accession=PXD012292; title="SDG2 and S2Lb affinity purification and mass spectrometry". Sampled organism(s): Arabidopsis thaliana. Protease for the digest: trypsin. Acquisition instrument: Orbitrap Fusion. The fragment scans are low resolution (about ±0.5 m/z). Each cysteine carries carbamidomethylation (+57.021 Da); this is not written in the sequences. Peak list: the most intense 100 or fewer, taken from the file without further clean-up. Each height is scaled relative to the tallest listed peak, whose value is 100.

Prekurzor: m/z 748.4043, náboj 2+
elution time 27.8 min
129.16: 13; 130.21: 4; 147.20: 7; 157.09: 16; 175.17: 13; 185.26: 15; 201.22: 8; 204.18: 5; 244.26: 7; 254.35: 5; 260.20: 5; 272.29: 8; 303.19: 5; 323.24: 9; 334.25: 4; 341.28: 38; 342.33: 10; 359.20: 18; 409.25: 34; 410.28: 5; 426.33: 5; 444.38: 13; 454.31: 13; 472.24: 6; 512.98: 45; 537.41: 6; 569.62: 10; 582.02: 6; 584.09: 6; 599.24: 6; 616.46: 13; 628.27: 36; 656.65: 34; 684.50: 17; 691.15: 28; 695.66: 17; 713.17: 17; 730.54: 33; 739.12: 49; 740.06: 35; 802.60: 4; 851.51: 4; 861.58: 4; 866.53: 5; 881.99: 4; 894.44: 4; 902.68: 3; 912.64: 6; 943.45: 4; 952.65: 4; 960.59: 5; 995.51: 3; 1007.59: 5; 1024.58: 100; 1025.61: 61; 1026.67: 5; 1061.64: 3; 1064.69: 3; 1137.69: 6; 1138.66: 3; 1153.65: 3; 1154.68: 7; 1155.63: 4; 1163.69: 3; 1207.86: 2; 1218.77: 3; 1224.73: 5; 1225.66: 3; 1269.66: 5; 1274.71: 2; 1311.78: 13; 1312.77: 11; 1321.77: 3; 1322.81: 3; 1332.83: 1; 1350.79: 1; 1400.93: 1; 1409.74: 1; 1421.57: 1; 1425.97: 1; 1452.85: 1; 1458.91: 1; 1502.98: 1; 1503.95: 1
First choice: AISSLPENFKPHR [almost certain]
PTMs: none
Formula: C67H106N20O19
Calculated mass: 1494.7943 Da
Explained intensity: 62%
Bonds covered: 9 of 12
Observed mass: 1494.794 Da
What each peak is: 1024.58 (y8); 1025.61 (y8 M+1); 739.12 (p-H2O++); 512.98 (y8++); 341.28 (b4-H2O); 409.25 (y3); 656.65 (y11++); 359.20 (b4); 713.17 (y12++); 684.50 (y5); 157.09 (y1-H2O or a2); 185.26 (b2); 444.38 (a5); 454.31 (b5-H2O); 1311.78 (y11); 175.17 (y1); 1312.77 (y11 M+1); 569.62 (y9++); 272.29 (b3); 244.26 (a3); 472.24 (b5); 1137.69 (y9); 537.41 (y4); 1224.73 (y10); 410.28 (y3 M+1); 1007.59 (y8-NH3); 254.35 (b3-H2O); 1321.77 (b12); 1138.66 (y9 M+1); 1225.66 (y10 M+1)